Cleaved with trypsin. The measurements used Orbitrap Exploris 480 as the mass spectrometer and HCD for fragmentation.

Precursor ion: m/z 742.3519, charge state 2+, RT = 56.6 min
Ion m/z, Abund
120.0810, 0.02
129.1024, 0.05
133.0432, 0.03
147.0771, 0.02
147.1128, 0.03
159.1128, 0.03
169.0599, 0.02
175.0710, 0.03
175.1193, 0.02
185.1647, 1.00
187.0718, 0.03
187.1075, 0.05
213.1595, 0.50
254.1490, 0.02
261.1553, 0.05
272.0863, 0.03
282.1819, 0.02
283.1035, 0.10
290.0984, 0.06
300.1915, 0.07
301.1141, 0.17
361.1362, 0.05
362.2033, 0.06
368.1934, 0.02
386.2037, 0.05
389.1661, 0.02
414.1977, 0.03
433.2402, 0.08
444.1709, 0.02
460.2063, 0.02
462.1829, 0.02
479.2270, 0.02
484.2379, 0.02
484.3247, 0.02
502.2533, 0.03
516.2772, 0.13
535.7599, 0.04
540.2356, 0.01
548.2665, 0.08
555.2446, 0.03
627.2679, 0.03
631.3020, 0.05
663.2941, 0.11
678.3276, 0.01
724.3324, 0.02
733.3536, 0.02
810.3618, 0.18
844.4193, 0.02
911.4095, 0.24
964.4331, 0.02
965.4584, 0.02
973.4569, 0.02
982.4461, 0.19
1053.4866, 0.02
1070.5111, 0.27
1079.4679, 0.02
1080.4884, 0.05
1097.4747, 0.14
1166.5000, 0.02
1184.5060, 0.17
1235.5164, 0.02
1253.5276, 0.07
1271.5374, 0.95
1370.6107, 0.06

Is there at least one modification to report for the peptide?
Modifications to report: none.

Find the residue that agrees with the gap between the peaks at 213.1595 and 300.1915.
The two peaks differ by 87.0320; this matches serine (S), residue mass 87.0320.

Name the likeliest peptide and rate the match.
IVSSDATFDDATNK
How sure: very strong

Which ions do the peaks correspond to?
185.1647 = a2; 1271.5374 = y12; 213.1595 = b2; 911.4095 = y8; 982.4461 = y9; 810.3618 = y7; 1184.5060 = y11; 1097.4747 = y10; 663.2941 = y6; 548.2665 = y5; 433.2402 = y4; 300.1915 = b3; 1253.5276 = y12-H2O; 1370.6107 = y13; 290.0984 = internal-SSD; 362.2033 = y3; 261.1553 = y2; 129.1024 = y1-H2O; 187.1075 = internal-VS; 361.1362 = internal-SSDA; 147.1128 = y1; 272.0863 = internal-SSD-H2O; 159.1128 = internal-VS-CO; 175.0710 = internal-SS; 502.2533 = b5; 627.2679 = y12-H2O++; 1079.4679 = y10-H2O; 120.0810 = Imm-F; 147.0771 = internal-SS-CO; 484.2379 = b5-H2O; 964.4331 = y9-H2O; 282.1819 = b3-H2O; 389.1661 = internal-VSSD; 1166.5000 = y11-H2O; 540.2356 = y10-H2O++
Probably mixed in: EGNLPENVDPANSK, 2+, precursor 742.36. Ions: 187.0718 = b2; 301.1141 = b3; 414.1977 = b4; 516.2772 = y5; 631.3020 = y6; 844.4193 = y8; 973.4569 = y9; 1070.5111 = y10